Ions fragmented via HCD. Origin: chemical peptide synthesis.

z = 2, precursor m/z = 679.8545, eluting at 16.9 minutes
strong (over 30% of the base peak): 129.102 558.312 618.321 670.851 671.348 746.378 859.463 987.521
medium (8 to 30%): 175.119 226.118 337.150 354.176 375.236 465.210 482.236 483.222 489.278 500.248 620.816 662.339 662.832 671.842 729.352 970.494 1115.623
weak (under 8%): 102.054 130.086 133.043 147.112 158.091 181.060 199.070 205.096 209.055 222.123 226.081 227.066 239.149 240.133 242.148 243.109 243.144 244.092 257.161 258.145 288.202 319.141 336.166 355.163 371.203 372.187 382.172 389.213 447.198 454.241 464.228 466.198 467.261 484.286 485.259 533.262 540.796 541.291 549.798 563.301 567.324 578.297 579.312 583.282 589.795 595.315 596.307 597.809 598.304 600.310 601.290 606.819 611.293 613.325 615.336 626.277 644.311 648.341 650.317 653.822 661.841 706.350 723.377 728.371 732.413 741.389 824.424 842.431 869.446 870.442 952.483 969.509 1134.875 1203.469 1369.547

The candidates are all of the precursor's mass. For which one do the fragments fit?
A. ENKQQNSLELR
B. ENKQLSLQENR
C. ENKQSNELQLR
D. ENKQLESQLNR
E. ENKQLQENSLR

The peptide is ENKQLQENSLR (E). Number of matched b and y ions: 10 for A, 11 for B, 10 for C, 11 for D and 18 for E.

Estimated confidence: very strong
Assigned peaks:
859.463  y7
987.521  y8
746.378  y6
671.348  p-17(2+)
670.851  p-18(2+)
558.312  y9(2+)
618.321  y5
482.236  b4-18
970.494  y8-17
489.278  y4
175.119  y1
354.176  b3-18
500.248  b4
483.222  b4-17
1115.623  y9
375.236  y3
729.352  y6-17
615.336  y10(2+)
549.798  y9-17(2+)
595.315  b5-18
969.509  y8-18
243.144  int(NK)
226.081  b2-18
372.187  b3
371.203  b6(2+)
485.259  y8-18(2+)
244.092  b2
288.202  y2
613.325  b5
606.819  y10-17(2+)
355.163  b3-17
596.307  b5-17
728.371  y6-18
102.054  a1
842.431  y7-17
870.442  b7
257.161  int(KQ)
600.310  y5-18
484.286  int(NKQL)
723.377  b6-18
158.091  y1-17
601.290  y5-17
242.148  int(QL)
227.066  b2-17
741.389  b6